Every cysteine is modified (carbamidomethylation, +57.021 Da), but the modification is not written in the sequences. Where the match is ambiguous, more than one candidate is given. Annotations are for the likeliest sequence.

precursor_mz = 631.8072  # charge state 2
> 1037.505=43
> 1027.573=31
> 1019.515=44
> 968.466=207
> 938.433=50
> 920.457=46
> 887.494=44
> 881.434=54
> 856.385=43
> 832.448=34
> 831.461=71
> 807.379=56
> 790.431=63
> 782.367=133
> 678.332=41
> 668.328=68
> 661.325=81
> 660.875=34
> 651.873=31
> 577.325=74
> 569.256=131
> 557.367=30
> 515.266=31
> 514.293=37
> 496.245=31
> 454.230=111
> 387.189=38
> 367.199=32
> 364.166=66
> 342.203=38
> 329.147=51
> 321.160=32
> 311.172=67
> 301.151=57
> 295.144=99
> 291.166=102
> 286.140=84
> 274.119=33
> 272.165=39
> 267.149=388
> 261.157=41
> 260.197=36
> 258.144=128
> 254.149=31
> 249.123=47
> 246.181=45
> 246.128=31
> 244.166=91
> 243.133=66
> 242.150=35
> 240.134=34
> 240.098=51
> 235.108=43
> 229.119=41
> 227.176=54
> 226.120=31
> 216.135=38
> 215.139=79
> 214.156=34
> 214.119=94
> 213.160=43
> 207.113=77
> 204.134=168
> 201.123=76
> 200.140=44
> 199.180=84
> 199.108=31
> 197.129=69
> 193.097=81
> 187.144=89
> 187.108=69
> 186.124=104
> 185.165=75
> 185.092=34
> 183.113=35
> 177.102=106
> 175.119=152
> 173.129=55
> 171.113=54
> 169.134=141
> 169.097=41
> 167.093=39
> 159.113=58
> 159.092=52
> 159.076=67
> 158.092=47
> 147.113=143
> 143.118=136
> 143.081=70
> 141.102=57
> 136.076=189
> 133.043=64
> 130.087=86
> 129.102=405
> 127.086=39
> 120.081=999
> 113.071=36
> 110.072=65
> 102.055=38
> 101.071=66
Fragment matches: no assignments
ID: unassigned
Observed mass: 1261.600 Da

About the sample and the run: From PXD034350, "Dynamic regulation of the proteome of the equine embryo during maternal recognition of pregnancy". The sample derives from Equus caballus. The study examines how the proteome and transcriptome of the equine embryo change during maternal recognition of pregnancy. Embryos were collected by uterine flushing from mares on days 10 to 13 after ovulation, and proteins were compared mainly between small (≤5 mm) and large (≥7 mm) embryos. Experimental condition: material: embryo (conceptus). Digestion: trypsin. Note that the data were acquired on Q Exactive HF with HCD fragmentation.